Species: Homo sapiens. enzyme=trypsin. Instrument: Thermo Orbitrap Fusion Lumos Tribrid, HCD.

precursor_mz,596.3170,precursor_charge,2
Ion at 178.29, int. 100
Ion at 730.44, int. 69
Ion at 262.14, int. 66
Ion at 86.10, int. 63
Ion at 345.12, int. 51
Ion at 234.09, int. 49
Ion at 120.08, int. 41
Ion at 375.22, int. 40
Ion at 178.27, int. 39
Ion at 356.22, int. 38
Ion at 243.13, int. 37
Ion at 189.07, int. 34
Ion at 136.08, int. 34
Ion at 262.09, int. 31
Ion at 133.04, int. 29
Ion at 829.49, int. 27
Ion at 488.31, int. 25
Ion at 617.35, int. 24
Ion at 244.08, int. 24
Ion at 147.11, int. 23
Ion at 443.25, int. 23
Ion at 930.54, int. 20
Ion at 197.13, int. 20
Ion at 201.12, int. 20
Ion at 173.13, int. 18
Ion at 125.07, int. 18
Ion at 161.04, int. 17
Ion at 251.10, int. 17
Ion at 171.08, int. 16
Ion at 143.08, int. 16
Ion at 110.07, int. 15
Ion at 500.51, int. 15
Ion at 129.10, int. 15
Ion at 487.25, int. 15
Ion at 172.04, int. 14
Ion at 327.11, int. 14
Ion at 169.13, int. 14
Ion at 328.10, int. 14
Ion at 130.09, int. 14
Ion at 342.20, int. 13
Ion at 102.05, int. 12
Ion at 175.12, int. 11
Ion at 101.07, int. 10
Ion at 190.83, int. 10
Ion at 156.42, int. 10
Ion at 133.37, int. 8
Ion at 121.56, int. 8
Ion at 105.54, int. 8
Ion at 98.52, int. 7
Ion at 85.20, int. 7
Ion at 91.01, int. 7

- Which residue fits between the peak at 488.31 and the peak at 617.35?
  Delta = 129.04; match: glutamate (E) (residue mass 129.04).

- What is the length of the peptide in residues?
  Length: 10 residues.

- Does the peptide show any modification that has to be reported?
  Yes, this peptide carries carbamidomethylation on C1.

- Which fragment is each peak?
  86.10: immonium L/I
102.05: immonium E
129.10: y1-H2O+
130.09: y1-NH3+
133.04: a1+
147.11: y1+
173.13: internal-TV-CO
201.12: internal-TV
234.09: a2+
243.13: internal-LE
244.08: b2-H2O+
262.09: b2+
262.14: y2+
342.20: internal-VLE
345.12: b3-H2O+
356.22: internal-LEL
375.22: y3+
443.25: internal-TVLE
488.31: y4+
617.35: y5+
730.44: y6+
829.49: y7+
930.54: y8+

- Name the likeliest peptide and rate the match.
  C(cam)TTVLELLDK
Probability: 99%

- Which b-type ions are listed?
  b2.

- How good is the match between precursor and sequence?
  With a calculated m/z of 596.3181, the error comes to -1.9 ppm.

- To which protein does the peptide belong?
  14-3-3 protein theta (YWHAQ, P27348), residues 94 to 103.